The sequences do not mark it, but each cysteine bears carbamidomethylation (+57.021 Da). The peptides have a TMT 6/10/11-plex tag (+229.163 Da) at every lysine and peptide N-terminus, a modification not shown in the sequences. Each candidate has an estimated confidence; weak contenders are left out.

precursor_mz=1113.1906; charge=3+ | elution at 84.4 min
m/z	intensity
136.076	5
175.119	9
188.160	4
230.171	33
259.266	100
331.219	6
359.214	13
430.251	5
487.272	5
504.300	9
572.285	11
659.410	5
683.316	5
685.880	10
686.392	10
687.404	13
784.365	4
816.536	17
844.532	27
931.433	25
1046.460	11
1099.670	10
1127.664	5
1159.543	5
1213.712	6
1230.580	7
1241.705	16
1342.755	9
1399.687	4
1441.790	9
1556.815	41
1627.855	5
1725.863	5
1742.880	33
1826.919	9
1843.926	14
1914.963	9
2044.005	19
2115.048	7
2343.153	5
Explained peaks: y1+ (175.119), y4+ (572.285), b1+ (359.214), b2+ (430.251), b3+ (487.272), b4+ (844.532), b6+ (1127.664), b7+ (1241.705), b8++ (685.880), b9+ (1441.790), b10+ (1556.815), b11+ (1627.855), b12+ (1742.880), b13+ (1843.926), b14+ (1914.963), b15+ (2044.005), b16+ (2115.048), b18+ (2343.153), y5-H2O+ (683.316), y6-CH4SO+ (784.365), y7-CH4SO+ (931.433), y8-CH4SO+ (1046.460), y9-CH4SO+ (1159.543), y10-CH4SO+ (1230.580), b12-NH3+ (1725.863), a1+ (331.219), a4+ (816.536), a6+ (1099.670), a7+ (1213.712), imm Y (136.076), cleaved tag (230.171)
Match: EAGKPWNEADADTAEAIDFM(+15.99)EYYAR
How sure: 99%
Molecular formula: C142[13C]8H219N33[15N]2O49S
Monoisotopic mass: 3336.5651 Da
Intensity explained: 70%
Cleavages seen: 18 of 24
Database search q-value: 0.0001
Protein: 1-pyrroline-5-carboxylate dehydrogenase 2 (putC, P94391)
Location: 122-146
Measured neutral mass: 3336.550 Da

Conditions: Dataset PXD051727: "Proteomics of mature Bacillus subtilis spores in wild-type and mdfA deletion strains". The biological material was derived from Bacillus subtilis PY79. Conditions of this sample: strain: PY79; material: mature spores; extract: high pH reversed-phase peptide fraction; fraction: 3. Enzymatic digestion was performed using trypsin. Recorded on Orbitrap Fusion.